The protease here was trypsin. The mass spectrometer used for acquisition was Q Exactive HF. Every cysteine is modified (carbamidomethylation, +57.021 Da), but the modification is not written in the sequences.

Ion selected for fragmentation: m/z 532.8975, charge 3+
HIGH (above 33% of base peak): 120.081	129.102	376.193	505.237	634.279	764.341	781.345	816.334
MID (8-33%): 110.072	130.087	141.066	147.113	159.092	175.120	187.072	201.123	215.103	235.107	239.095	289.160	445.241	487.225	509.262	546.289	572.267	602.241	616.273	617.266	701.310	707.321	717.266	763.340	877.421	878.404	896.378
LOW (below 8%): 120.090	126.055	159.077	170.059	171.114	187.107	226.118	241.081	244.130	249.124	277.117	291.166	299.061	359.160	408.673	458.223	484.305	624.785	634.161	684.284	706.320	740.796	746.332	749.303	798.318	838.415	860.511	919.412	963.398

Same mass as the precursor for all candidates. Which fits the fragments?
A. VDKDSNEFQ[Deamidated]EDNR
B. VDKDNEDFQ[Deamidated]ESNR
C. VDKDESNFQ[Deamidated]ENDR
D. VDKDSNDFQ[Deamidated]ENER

VDKDNEDFQ[Deamidated]ESNR (B). The counts of b and y ions that match are 5 for A, 15 for B, 4 for C and 4 for D.

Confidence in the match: confident, 99%
Annotated peaks: y4+ = 505.237 | F immonium = 120.081 | y5+ = 634.279 | y3+ = 376.193 | b7+ = 816.334 | y6+ = 781.345 | y6-H2O+ = 763.340 | y5-H2O+ = 616.273 | y1+ = 175.120 | y4-H2O+ = 487.225 | b10-H2O++ = 602.241 | y7+ = 896.378 | b6+ = 701.310 | b2+ = 215.103 | y2+ = 289.160 | b5+ = 572.267 | y3-NH3+ = 359.160 | int. FQ[Deamidated] = 277.117 | y12++ = 749.303 | b4+ = 458.223 | b7-H2O+ = 798.318 | a2+ = 187.107 | b8+ = 963.398 | int. FQ[Deamidated]-CO = 249.124 | int. DK = 244.130 | b6-NH3+ = 684.284 | b7++ = 408.673 | y12-NH3++ = 740.796